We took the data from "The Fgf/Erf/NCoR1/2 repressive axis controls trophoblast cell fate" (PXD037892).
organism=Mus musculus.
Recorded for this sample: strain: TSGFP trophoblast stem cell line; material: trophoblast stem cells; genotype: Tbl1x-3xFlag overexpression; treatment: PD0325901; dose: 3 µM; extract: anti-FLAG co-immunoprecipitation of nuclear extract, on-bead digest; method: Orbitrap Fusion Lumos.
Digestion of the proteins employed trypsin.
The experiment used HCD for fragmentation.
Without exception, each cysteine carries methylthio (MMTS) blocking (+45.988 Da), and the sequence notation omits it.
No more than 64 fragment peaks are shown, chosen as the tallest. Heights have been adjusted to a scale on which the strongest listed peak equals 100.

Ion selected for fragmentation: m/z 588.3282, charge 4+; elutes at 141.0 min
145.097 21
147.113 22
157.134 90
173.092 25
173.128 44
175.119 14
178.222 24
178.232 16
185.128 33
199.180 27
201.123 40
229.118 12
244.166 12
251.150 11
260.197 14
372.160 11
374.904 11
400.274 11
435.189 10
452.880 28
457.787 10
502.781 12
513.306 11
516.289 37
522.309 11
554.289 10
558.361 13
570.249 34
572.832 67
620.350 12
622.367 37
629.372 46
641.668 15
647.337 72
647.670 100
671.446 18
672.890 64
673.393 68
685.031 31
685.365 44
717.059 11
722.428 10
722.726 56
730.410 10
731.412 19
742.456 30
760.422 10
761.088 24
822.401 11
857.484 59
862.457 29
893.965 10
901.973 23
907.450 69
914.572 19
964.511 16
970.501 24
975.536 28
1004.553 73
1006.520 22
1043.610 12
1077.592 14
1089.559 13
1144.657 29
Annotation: 647.67 y17 3+ isotope; 157.13 a2; 647.34 y17 3+; 907.45 b8; 673.39 y12 2+ isotope; 572.83 y10 2+; 672.89 y12 2+; 722.73 y19 3+; 173.13 VT-CO internal; 685.37 y18 3+ isotope; 201.12 VT internal; 622.37 y11 2+; 185.13 b2; 685.03 y18 3+; 1144.66 y10; 970.50 y17 2+; 901.97 y16 2+; 1006.52 b9; 147.11 y1; 914.57 y8; 671.45 y6; 260.20 y2; 558.36 y5; 1089.56 b10-H2O; 229.12 EV internal; 1043.61 y9; 513.31 y9-H2O 2+; 251.15 LH internal; 522.31 y9 2+; 400.27 y7 2+; 760.42 y20 3+; 554.29 b10 2+; 722.43 y13 2+; 457.79 y8 2+
Best candidate: ALILHDDEVTVTEDKINALIK
Match confidence: 0.99
Monoisotopic mass: 2349.2791 Da; Mass error: +1.9 ppm; Matched intensity: 62%; Measured neutral mass: 2349.284 Da; Specificity: one end was not made by the enzyme; Stretches of unproven order: D6-E8, N17-L19